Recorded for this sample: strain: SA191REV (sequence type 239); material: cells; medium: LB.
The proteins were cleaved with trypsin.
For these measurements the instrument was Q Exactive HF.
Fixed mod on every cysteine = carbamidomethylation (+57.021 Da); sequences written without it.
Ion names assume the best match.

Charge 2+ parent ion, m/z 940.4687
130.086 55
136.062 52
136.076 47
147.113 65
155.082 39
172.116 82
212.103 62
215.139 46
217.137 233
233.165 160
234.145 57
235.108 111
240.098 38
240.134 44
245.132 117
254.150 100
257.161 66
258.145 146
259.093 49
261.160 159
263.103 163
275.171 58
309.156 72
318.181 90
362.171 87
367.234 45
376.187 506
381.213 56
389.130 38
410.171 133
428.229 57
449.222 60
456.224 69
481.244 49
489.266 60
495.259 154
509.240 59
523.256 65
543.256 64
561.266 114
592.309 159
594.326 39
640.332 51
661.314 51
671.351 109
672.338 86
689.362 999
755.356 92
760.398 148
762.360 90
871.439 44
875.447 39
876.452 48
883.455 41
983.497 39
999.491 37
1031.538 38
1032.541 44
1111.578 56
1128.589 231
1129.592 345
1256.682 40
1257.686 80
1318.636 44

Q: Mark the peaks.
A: 147.113: y1 +K, 234.145: y2 +S, 381.213: y3 +F, 495.259: y4 +N, 592.309: y5 +P, 689.362: y6 +P, 760.398: y7 +A, 1318.636: y12, 245.132: b2 +ML, 449.222: b4 +FG, 130.086: y1-NH3, 671.351: y6-H2O, 672.338: y6-NH3, 871.439: y8-NH3, 999.491: y9-NH3, 217.137: a2, 240.134: internal-GLS-H2O, 258.145: internal-GLS, 309.156: internal-PPN, 318.181: internal-LFG, 456.224: internal-PPNF, 543.256: internal-PPNFS

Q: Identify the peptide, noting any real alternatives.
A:
#1 MLFGLSSQQQAPPNFSK (confident)